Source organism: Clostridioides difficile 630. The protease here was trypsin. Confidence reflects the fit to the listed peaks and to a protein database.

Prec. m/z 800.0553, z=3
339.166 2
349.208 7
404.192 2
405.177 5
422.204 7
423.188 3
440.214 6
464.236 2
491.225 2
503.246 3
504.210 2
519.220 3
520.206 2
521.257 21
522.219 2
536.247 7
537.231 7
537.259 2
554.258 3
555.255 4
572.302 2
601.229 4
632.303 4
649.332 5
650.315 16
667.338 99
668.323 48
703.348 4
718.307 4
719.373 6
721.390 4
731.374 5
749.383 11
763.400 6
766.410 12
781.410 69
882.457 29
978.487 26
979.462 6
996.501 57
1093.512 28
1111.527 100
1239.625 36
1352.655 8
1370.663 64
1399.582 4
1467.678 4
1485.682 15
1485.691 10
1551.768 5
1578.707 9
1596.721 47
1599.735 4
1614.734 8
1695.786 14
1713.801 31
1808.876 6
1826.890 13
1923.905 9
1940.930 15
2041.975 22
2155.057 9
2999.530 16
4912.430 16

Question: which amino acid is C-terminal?
K = lysine.

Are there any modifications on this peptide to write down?
No modification to report.

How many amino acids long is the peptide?
Peptide length = 21 residues.

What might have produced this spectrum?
{"ENLTNLVEDMKDNTLFGDTTK": "99%"}

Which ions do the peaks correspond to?
y3 349.208
y4 464.236
y5 521.257
y6 668.323
y7 781.410
y8 882.457
y9 996.501
y10 1111.527
y11 1239.625
y12 1370.663
y13 1485.691
y14 1614.734
y15 1713.801
y16 1826.890
y17 1940.930
y18 2041.975
y19 2155.057
y5-H2O 503.246
y6-H2O 650.315
y7-H2O 763.400
y9-H2O 978.487
y10-H2O 1093.512
y12-H2O 1352.655
y13-H2O 1467.678
y14-H2O 1596.721
y15-H2O 1695.786
y16-H2O 1808.876
y17-NH3 1923.905
b3-H2O 339.166
b4-H2O 440.214
b5-H2O 554.258
b6-H2O 667.338
b7-H2O 766.410
b14-H2O 1599.735
EDMK internal 504.210